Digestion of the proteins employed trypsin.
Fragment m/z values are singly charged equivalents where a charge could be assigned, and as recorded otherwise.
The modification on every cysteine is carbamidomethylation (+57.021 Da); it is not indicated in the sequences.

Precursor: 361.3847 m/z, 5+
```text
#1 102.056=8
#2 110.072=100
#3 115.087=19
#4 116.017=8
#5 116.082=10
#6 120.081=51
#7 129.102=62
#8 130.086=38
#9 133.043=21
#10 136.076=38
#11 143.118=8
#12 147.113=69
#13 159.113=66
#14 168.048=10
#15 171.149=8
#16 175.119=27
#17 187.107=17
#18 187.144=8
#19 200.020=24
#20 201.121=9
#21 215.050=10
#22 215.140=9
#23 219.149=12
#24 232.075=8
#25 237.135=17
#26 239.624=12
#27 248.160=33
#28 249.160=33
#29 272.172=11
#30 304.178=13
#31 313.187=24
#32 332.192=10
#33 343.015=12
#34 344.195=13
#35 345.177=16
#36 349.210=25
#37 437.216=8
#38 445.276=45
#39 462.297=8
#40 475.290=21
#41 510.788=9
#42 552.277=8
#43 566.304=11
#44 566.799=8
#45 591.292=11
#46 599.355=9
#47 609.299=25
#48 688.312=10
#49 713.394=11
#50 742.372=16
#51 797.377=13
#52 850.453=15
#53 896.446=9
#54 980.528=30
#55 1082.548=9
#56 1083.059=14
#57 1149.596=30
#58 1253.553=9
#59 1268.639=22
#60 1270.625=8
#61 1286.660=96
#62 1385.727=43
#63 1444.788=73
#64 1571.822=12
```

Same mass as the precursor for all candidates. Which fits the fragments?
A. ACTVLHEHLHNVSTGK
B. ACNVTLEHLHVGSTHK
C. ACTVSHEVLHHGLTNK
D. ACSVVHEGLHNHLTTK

The answer is D.

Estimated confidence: almost certain, 99%
Fragment matches: y1 +K 147.113, y2 +T 248.160, y3 +T 349.210, y4 +L 462.297, y5 +H 599.355, y6 +N 713.394, y7 +H 850.453, y9^2+ +GL 510.788, y10 +E 1149.596, y11 +H 1286.660, y12 +V 1385.727, y14 +SV 1571.822, b2 +AC 232.075, y1-H2O 129.102, y1-NH3 130.086, y10-H2O^2+ 566.304, y11-H2O 1268.639, int HEGL 437.216, Imm-E 102.056, Imm-H 110.072, Imm-C(cam) 133.043